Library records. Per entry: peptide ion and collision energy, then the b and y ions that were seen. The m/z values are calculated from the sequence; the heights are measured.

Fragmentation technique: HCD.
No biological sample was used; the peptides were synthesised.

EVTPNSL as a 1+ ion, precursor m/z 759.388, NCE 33
229.118=0.060 [b2]
330.166=0.020 [b3]
333.177=0.100 [y3]
430.230=1.000 [y4]
531.277=0.250 [y5]

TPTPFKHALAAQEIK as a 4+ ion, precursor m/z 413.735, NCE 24
147.113=0.640 [y1]
199.108=0.830 [b2]
259.153=0.100 [y4(2+)]
260.197=0.780 [y2]
294.671=0.130 [y5(2+)]
300.155=0.230 [b3]
330.190=0.070 [y6(2+)]
331.855=0.090 [b9(3+)]
355.534=0.170 [b10(3+)]
370.221=0.350 [y10(3+)]
379.213=0.030 [b11(3+)]
386.732=0.040 [y7(2+)]
389.239=0.440 [y3]
397.208=0.060 [b4]
405.219=0.210 [b7(2+)]
421.900=0.060 [b12(3+)]
440.737=0.690 [b8(2+)]
451.594=0.170 [y12(3+)]
485.277=0.170 [y13(3+)]
490.780=0.080 [y9(2+)]
497.279=0.530 [b9(2+)]
517.298=0.650 [y4]
517.628=0.510 [y14(3+)]
532.798=1.000 [b10(2+)]
554.827=0.120 [y10(2+)]
568.317=0.860 [b11(2+)]
588.335=0.630 [y5]
632.346=0.230 [b12(2+)]
659.372=0.790 [y6]
672.372=0.040 [b6]
676.888=0.930 [y12(2+)]
696.867=0.070 [b13(2+)]
727.412=0.080 [y13(2+)]
753.409=0.030 [b14(2+)]
772.456=0.090 [y7]
843.493=0.070 [y8]
880.468=0.040 [b8]
980.552=0.050 [y9]

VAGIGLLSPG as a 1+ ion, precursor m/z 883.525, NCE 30
171.113=0.270 [b2]
173.092=0.730 [y2]
228.134=0.570 [b3]
260.124=0.320 [y3]
341.218=0.640 [b4]
398.240=0.820 [b5]
511.324=1.000 [b6]
624.408=0.250 [b7]
711.440=0.210 [b8]

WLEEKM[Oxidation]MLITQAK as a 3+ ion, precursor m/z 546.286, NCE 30
147.113=0.230 [y1]
218.150=0.200 [y2]
300.171=0.150 [b2]
346.208=0.140 [y3]
447.256=0.690 [y4]
540.301=0.300 [y9(2+)]
558.256=0.030 [b4]
560.340=1.000 [y5]
604.823=0.210 [y10(2+)]
669.344=0.620 [y11(2+)]
673.424=0.380 [y6]
686.351=0.040 [b5]
725.886=0.710 [y12(2+)]
804.465=0.300 [y7]
833.386=0.040 [b6]
951.500=0.170 [y8]
964.427=0.080 [b7]

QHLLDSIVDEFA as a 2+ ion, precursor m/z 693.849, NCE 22
237.123=0.780 [y2]
366.166=0.070 [y3]
379.209=0.030 [b3]
404.222=0.020 [b7(2+)]
453.756=0.050 [b8(2+)]
481.193=0.140 [y4]
492.293=0.030 [b4]
511.269=0.280 [b9(2+)]
575.791=1.000 [b10(2+)]
580.261=0.090 [y5]
607.320=0.060 [b5]
649.325=0.440 [b11(2+)]
694.352=0.670 [b6]
780.377=0.020 [y7]
807.436=0.190 [b7]
906.504=0.430 [b8]
1021.531=0.190 [b9]
1150.574=0.950 [b10]

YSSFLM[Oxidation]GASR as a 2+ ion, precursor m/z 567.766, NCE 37
175.119=0.246 [y1]
251.103=0.362 [b2]
262.151=0.145 [y2]
269.126=0.043 [y5(2+)]
325.668=0.159 [y6(2+)]
333.188=0.087 [y3]
338.135=0.058 [b3]
390.210=1.000 [y4]
399.202=0.058 [y7(2+)]
537.245=0.884 [y5]
650.329=0.681 [y6]
797.397=0.246 [y7]
884.429=0.406 [y8]
971.461=0.290 [y9]

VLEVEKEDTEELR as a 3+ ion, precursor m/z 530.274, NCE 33
175.119=0.090 [y1]
213.160=0.360 [b2]
288.203=0.230 [y2]
342.202=0.070 [b3]
417.246=0.100 [y3]
510.254=0.320 [y8(2+)]
546.288=0.080 [y4]
574.775=0.240 [y9(2+)]
624.309=0.390 [y10(2+)]
647.336=0.200 [y5]
688.831=1.000 [y11(2+)]
745.373=0.500 [y12(2+)]
762.363=0.280 [y6]
891.405=0.480 [y7]
1019.500=0.210 [y8]
1148.543=0.160 [y9]
1247.611=0.020 [y10]

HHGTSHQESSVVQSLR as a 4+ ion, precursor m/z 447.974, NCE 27
175.119=0.172 [y1]
252.150=0.020 [y4(2+)]
275.125=0.151 [b2]
288.203=0.071 [y2]
301.685=0.061 [y5(2+)]
329.146=0.020 [b6(2+)]
375.235=0.576 [y3]
393.176=0.101 [b7(2+)]
457.697=0.212 [b8(2+)]
501.213=0.212 [b9(2+)]
503.294=1.000 [y4]
520.226=0.010 [b5]
544.729=0.404 [b10(2+)]
594.263=0.182 [b11(2+)]
602.362=0.242 [y5]
643.797=0.061 [b12(2+)]
657.285=0.051 [b6]
785.344=0.020 [b7]
914.386=0.010 [b8]

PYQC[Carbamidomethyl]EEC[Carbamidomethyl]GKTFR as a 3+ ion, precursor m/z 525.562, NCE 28
175.119=0.050 [y1]
261.123=0.370 [b2]
276.169=0.010 [y4(2+)]
304.679=0.040 [y5(2+)]
322.187=0.040 [y2]
384.695=0.190 [y6(2+)]
389.182=0.160 [b3]
423.235=0.200 [y3]
449.216=0.110 [y7(2+)]
513.737=0.100 [y8(2+)]
549.213=0.050 [b4]
551.330=0.040 [y4]
593.753=0.650 [y9(2+)]
608.352=0.160 [y5]
657.782=0.880 [y10(2+)]
678.255=0.060 [b5]
739.314=1.000 [y11(2+)]
768.382=0.110 [y6]
807.298=0.050 [b6]
897.425=0.050 [y7]
1026.467=0.050 [y8]
1186.498=0.070 [y9]

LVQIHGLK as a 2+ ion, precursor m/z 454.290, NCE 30
147.113=0.130 [y1]
213.160=0.240 [b2]
260.197=0.030 [y2]
317.218=0.190 [y3]
341.218=0.130 [b3]
348.214=0.090 [y6(2+)]
397.748=0.240 [y7(2+)]
454.277=0.530 [y4]
567.361=0.310 [y5]
648.383=0.060 [b6]
695.420=1.000 [y6]
761.467=0.010 [b7]
794.488=0.270 [y7]

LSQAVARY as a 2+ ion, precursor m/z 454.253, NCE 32
182.081=0.430 [y1]
201.123=0.160 [b2]
254.648=0.030 [y4(2+)]
338.182=0.110 [y2]
400.219=0.040 [b4]
409.219=0.420 [y3]
508.288=0.560 [y4]
579.325=1.000 [y5]
707.383=0.590 [y6]
794.416=0.660 [y7]

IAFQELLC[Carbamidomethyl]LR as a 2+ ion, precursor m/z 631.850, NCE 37
175.119=0.250 [y1]
185.128=0.420 [b2]
288.203=0.130 [y2]
332.197=0.050 [b3]
448.234=0.430 [y3]
460.255=0.020 [b4]
561.318=0.500 [y4]
589.298=0.040 [b5]
674.402=0.660 [y5]
702.382=0.010 [b6]
803.444=1.000 [y6]
931.503=0.550 [y7]
1078.571=0.420 [y8]
1149.609=0.270 [y9]

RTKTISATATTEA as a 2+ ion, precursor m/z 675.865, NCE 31
219.098=0.432 [y2]
320.145=0.444 [y3]
421.193=0.198 [y4]
430.253=0.148 [b8(2+)]
465.772=0.309 [b9(2+)]
516.296=0.247 [b10(2+)]
566.820=0.271 [b11(2+)]
600.383=0.333 [b5]
631.341=0.370 [b12(2+)]
758.452=0.259 [b7]
859.500=0.506 [b8]
930.537=1.000 [b9]
1031.584=0.629 [b10]
1132.632=0.284 [b11]

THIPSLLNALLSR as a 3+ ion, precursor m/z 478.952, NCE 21
175.119=0.030 [y1]
239.114=0.050 [b2]
244.663=0.050 [y4(2+)]
262.151=0.230 [y2]
280.182=0.040 [y5(2+)]
325.187=0.040 [b6(2+)]
337.203=0.140 [y6(2+)]
352.198=0.210 [b3]
375.235=0.970 [y3]
381.729=0.200 [b7(2+)]
393.745=0.090 [y7(2+)]
438.751=0.300 [b8(2+)]
474.269=0.470 [b9(2+)]
488.319=0.760 [y4]
530.811=0.060 [b10(2+)]
536.283=0.140 [b5]
542.330=0.030 [y10(2+)]
559.356=0.470 [y5]
587.353=0.010 [b11(2+)]
598.872=0.020 [y11(2+)]
649.367=1.000 [b6]
673.399=0.930 [y6]
762.451=0.350 [b7]
786.483=0.060 [y7]
876.494=0.120 [b8]
947.531=0.170 [b9]
1060.615=0.030 [b10]